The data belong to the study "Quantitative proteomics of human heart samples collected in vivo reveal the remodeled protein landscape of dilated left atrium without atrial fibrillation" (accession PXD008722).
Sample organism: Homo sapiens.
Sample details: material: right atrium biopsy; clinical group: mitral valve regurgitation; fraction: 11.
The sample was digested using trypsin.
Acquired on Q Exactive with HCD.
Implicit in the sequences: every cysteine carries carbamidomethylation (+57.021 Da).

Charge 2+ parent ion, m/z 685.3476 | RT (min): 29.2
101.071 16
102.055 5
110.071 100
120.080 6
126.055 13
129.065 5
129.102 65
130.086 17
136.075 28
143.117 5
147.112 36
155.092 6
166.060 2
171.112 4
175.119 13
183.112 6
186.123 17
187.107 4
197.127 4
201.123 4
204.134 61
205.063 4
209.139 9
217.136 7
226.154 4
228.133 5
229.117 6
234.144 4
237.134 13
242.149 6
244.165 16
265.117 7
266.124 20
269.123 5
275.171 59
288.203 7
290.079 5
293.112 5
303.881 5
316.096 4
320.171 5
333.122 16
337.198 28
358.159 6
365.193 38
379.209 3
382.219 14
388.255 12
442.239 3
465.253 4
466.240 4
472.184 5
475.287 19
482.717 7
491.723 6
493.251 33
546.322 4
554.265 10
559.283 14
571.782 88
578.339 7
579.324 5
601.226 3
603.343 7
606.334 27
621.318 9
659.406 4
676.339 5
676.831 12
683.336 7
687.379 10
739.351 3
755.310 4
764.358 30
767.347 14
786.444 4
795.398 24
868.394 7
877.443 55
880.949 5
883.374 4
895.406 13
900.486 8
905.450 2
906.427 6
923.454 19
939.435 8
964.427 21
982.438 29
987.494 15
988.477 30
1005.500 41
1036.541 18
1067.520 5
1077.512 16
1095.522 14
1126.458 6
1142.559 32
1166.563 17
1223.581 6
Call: GAVHQLCQ[Deamidated]SLAGK (confidence 99%)
Calculated mass: 1368.6820 Da; Precursor error: -1.0 ppm; Explained intensity: 73%; Bond coverage: 10 of 12; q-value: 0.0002; Protein match: Dihydropteridine reductase (QDPR, P09417); Residues: 155-167; Species: Homo sapiens; Neutral mass: 1368.681 Da
Marked peaks:
110.071 → immonium H
571.782 → y10(2+)
129.102 → y1-H2O
204.134 → y2
275.171 → y3
877.443 → y8
1005.500 → y9
365.193 → b4
147.112 → y1
493.251 → b5
1142.559 → y10
988.477 → y9-NH3
764.358 → y7
982.438 → b9
337.198 → a4
606.334 → b6
964.427 → b9-H2O
266.124 → internal-HQ
475.287 → y5
1166.563 → b11
186.123 → y2-H2O
130.086 → y1-NH3
101.071 → a2
1077.512 → b10-H2O
987.494 → y9-H2O
1095.522 → b10
895.406 → b8
237.134 → internal-VH
388.255 → y4
676.831 → p-NH3(2+)
621.318 → y11(2+)
209.139 → internal-VH-CO
482.717 → b9-H2O(2+)
578.339 → a6
242.149 → internal-QL
1223.581 → b12
183.112 → internal-SL-H2O
491.723 → b9(2+)
228.133 → b3
1067.520 → a10
290.079 → internal-CQ[Deamidated]
676.339 → p-H2O(2+)
143.117 → internal-AV-CO
129.065 → b2
187.107 → y2-NH3
201.123 → internal-SL
465.253 → a5
171.112 → internal-AV
379.209 → internal-HQL